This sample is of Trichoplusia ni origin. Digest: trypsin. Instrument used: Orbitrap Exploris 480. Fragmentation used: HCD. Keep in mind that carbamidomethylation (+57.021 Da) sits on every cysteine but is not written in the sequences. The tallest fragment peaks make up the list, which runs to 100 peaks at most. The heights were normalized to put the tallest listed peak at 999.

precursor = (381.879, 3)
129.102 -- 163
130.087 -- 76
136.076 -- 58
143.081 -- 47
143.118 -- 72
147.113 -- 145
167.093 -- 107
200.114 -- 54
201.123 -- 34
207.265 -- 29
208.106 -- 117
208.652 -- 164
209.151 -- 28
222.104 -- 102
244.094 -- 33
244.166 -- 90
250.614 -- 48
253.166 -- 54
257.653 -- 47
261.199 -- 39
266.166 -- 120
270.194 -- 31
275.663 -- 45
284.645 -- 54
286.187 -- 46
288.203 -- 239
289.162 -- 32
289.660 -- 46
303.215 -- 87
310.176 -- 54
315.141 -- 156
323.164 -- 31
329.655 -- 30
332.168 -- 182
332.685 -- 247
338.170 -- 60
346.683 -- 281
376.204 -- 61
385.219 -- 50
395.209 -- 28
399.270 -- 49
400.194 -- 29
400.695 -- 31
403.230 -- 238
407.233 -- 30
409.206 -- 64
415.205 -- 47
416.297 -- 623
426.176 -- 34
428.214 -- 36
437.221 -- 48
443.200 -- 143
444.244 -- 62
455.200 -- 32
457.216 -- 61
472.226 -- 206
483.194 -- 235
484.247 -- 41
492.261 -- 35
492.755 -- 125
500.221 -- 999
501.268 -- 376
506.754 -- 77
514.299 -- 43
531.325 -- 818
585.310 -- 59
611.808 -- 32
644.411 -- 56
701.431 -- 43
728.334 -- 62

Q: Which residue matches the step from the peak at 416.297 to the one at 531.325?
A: Taking the difference yields 115.028, in agreement with aspartate (D), residue mass 115.027.

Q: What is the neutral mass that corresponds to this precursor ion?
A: By the relation M = (m/z − 1.00728) × 3, M is 1142.615 Da.

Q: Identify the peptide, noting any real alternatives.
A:
#1 [Carbamyl]-RDQGIDIRK 90%

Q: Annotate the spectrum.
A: {"y1-H2O": 129.102, "y1-NH3": 130.087, "y1": 147.113, "b1": 200.114, "y3²⁺": 208.652, "b3²⁺": 222.104, "int(DQ)": 244.094, "b4²⁺": 250.614, "y4-NH3²⁺": 257.653, "y4²⁺": 266.166, "int(IR)": 270.194, "y2-NH3": 286.187, "y2": 303.215, "b2": 315.141, "p-NH3³⁺": 376.204, "int(DIR)": 385.219, "y3-NH3": 399.270, "a3": 415.205, "y3": 416.297, "b3-NH3": 426.176, "b3": 443.200, "a4": 472.226, "b4-NH3": 483.194, "b4": 500.221, "y4-NH3": 514.299, "y4": 531.325, "y5": 644.411, "y6": 701.431, "b6": 728.334}

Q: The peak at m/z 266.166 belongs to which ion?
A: The peak at m/z 266.166 is the ion y4²⁺, which here means the last 4 residues (DIRK), charge 2+.

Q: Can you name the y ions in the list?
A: y1, y2, y3, y4, y5 and y6.

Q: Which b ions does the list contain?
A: b1, b2, b3, b4 and b6.

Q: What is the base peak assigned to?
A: The peak at m/z 500.221 is assigned to b4, which represents the first 4 residues (RDQG), charge 1+.